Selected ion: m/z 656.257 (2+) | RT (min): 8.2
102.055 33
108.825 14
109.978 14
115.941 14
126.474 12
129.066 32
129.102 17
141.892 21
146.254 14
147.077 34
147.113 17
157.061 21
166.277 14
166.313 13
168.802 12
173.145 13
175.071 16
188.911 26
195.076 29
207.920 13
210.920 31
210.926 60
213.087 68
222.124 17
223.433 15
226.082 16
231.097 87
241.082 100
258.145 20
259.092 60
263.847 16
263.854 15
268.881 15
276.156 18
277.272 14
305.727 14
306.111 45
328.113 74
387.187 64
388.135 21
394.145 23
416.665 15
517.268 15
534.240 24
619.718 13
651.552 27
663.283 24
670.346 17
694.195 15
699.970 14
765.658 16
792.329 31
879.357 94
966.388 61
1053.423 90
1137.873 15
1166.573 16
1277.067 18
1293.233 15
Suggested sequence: EESSSEEEEEK
Reliability: 99%
Modifications: none | Bond coverage: 8 of 10 | From protein: FK506-binding protein 15 (FKBP15, Q5T1M5) | Species: Homo sapiens | Measured neutral mass: 1310.499 Da | Residues the ladder does not order: none
Peak labels:
y1+	147.113
y2+	276.156
y4+	534.240
y5+	663.283
y6+	792.329
y7+	879.357
y8+	966.388
y9+	1053.423
b2+	259.092
y1-H2O+	129.102
y2-H2O+	258.145
y3-H2O+	387.187
b2-H2O+	241.082
b3-H2O+	328.113
a1+	102.055
a2+	231.097
int. SS-CO	147.077
int. SS-H2O	157.061
int. SS	175.071
int. EEE	388.135

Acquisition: Species sampled: Homo sapiens. enzyme=trypsin. The data were collected using HCD fragmentation.